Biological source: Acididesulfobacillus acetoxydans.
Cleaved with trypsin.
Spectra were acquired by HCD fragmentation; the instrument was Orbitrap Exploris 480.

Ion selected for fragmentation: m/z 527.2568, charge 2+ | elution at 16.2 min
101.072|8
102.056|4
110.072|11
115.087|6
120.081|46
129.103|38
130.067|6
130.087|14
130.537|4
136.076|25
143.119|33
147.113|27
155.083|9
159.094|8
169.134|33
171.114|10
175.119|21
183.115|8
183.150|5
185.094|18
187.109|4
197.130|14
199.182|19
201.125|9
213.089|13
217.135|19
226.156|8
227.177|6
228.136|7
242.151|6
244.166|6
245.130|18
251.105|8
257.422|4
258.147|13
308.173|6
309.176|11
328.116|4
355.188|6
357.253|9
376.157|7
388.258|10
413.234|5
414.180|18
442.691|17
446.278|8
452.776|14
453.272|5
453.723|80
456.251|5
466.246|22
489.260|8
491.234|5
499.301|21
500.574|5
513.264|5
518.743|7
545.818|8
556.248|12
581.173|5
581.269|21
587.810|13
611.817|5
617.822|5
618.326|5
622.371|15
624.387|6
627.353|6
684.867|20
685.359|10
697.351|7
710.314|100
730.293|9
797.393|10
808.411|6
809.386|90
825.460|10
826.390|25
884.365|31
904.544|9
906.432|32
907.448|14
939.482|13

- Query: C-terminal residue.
  R, that is, arginine.

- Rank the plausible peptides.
  FPVEDYQR (prob. 0.99)

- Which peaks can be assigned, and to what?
  101.072 → imm(Q)
102.056 → imm(E)
120.081 → imm(F)
136.076 → imm(Y)
175.119 → y1
217.135 → a2
245.130 → b2
453.723 → y7^2+
466.246 → y3
518.743 → precursor-NH3^2+
581.269 → y4
710.314 → y5
809.386 → y6
906.432 → y7
Apparently also in the isolation window: DPDYWGPKPHIQK (3+), giving y1 147.113, b2 213.089, b3 328.116, y3 388.258, y5 622.371, y8 904.544